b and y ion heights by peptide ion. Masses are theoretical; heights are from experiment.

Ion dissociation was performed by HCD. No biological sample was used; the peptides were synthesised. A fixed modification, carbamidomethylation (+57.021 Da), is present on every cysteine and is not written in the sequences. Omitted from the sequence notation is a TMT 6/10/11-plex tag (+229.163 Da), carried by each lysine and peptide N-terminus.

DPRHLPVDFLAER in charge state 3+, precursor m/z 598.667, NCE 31
	175.119:40 (y1)
	299.679:10 (b3²⁺)
	345.197:629 (b1)
	424.751:10 (b5²⁺)
	580.325:70 (b8²⁺)
	598.351:160 (b3)
	635.351:70 (y5)
	653.859:10 (b9²⁺)
	710.401:20 (b10²⁺)
	725.402:999 (y12²⁺)
	745.919:20 (b11²⁺)
	750.378:10 (y6)
	810.441:30 (b12²⁺)
	946.499:60 (y8)
	1059.583:10 (y9)
	1196.642:30 (y10)

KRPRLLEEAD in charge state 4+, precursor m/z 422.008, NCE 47
	134.045:999 (y1)
	205.082:100 (y2)
	248.515:60 (b2³⁺)
	294.218:100 (b1²⁺)
	332.899:380 (b4³⁺)
	370.594:170 (b5³⁺)
	372.268:80 (b2²⁺)
	408.289:140 (b6³⁺)
	420.795:130 (b3²⁺)
	451.303:140 (b7³⁺)
	494.317:30 (b8³⁺)
	498.845:100 (b4²⁺)
	555.387:50 (b5²⁺)
	587.428:30 (b1)
	611.929:20 (b6²⁺)
	676.451:20 (b7²⁺)

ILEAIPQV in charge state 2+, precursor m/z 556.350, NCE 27
	246.145:30 (y2)
	343.198:819 (y3)
	456.338:10 (b2)
	585.381:30 (b3)
	656.418:290 (b4)
	769.502:999 (b5)

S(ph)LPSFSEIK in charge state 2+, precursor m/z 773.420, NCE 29
	376.276:490 (y1)
	397.169:679 (b1)
	489.360:320 (y2)
	510.253:220 (b2)
	518.797:40 (y7²⁺)
	575.339:20 (y8²⁺)
	618.402:90 (y3)
	705.434:200 (y4)
	841.406:20 (b5)
	852.503:80 (y5)
	939.535:50 (y6)
	1036.588:999 (y7)
	1057.480:40 (b7)
	1149.672:280 (y8)
	1170.565:70 (b8)

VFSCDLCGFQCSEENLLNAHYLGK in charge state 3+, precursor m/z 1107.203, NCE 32
	329.239:340 (b1)
	376.276:270 (y1)
	423.755:519 (y5²⁺)
	433.297:779 (y2)
	459.274:140 (y6²⁺)
	476.307:230 (b2)
	516.295:200 (y7²⁺)
	546.381:979 (y3)
	572.837:200 (y8²⁺)
	629.379:120 (y9²⁺)
	686.401:120 (y10²⁺)
	709.445:999 (y4)
	723.370:110 (b4)
	750.922:170 (y11²⁺)
	838.397:559 (b5)
	846.503:829 (y5)
	858.960:80 (y13²⁺)
	917.541:420 (y6)
	938.975:130 (y14²⁺)
	951.481:440 (b6)
	1031.583:559 (y7)
	1111.511:420 (b7)
	1144.668:230 (y8)
	1168.533:230 (b8)
	1241.606:100 (y19²⁺)
	1306.083:80 (b20²⁺)
	1315.601:280 (b9)
	1443.660:200 (b10)
	1603.690:90 (b11)

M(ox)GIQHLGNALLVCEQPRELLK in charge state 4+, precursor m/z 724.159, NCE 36
	376.276:227 (y1)
	377.206:23 (b1)
	406.718:454 (b5²⁺)
	434.227:23 (b2)
	463.260:91 (b6²⁺)
	489.360:68 (y2)
	491.771:114 (b7²⁺)
	492.824:45 (y6²⁺)
	547.311:159 (b3)
	548.792:159 (b8²⁺)
	556.853:68 (y7²⁺)
	584.311:295 (b9²⁺)
	602.444:23 (y3)
	621.374:45 (y8²⁺)
	640.853:91 (b10²⁺)
	675.370:545 (b4)
	697.395:91 (b11²⁺)
	701.390:227 (y9²⁺)
	740.423:68 (y17³⁺)
	750.924:340 (y10²⁺)
	807.466:477 (y11²⁺)
	812.429:159 (b5)
	864.008:318 (y12²⁺)
	899.527:204 (y13²⁺)
	956.548:227 (y14²⁺)
	985.059:999 (y15²⁺)
	1041.601:204 (y16²⁺)
	1110.130:23 (y17²⁺)
	1401.772:45 (y9)
	1500.841:45 (y10)

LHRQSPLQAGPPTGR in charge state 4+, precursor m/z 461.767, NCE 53
	175.119:559 (y1)
	215.624:70 (y4²⁺)
	232.140:150 (y2)
	240.660:60 (b2²⁺)
	255.496:50 (b4³⁺)
	264.150:80 (y5²⁺)
	284.506:130 (b5³⁺)
	316.857:30 (b6³⁺)
	318.711:490 (b3²⁺)
	333.188:190 (y3)
	343.254:320 (b1)
	382.740:200 (b4²⁺)
	426.256:589 (b5²⁺)
	430.241:999 (y4)
	474.782:180 (b6²⁺)
	480.313:200 (b2)
	527.294:280 (y5)
	531.325:150 (b7²⁺)
	584.315:110 (y6)
	595.354:80 (b8²⁺)
	636.414:50 (b3)
	655.352:80 (y7)

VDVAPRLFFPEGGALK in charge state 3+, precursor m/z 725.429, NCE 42
	329.239:270 (b1)
	376.276:709 (y1)
	434.266:260 (b6²⁺)
	444.266:999 (b2)
	450.771:90 (y7²⁺)
	489.360:270 (y2)
	490.808:40 (b7²⁺)
	524.305:20 (y8²⁺)
	543.334:350 (b3)
	560.397:90 (y3)
	564.342:80 (b8²⁺)
	614.371:759 (b4)
	617.418:110 (y4)
	637.877:80 (b9²⁺)
	674.440:440 (y5)
	686.403:30 (b10²⁺)
	711.424:30 (b5)
	750.924:80 (b11²⁺)
	779.435:30 (b12²⁺)
	780.959:90 (y12²⁺)
	803.482:170 (y6)
	807.946:90 (b13²⁺)
	816.477:70 (y13²⁺)
	843.464:100 (b14²⁺)
	866.011:290 (y14²⁺)
	867.525:20 (b6)
	900.006:30 (b15²⁺)
	900.535:549 (y7)
	923.525:80 (y15²⁺)
	1047.604:100 (y8)
	1127.677:20 (b8)
	1194.672:30 (y9)
	1274.746:20 (b9)
	1307.756:30 (y10)
	1500.841:20 (b11)
	1557.863:20 (b12)
	1614.884:20 (b13)
	1685.921:20 (b14)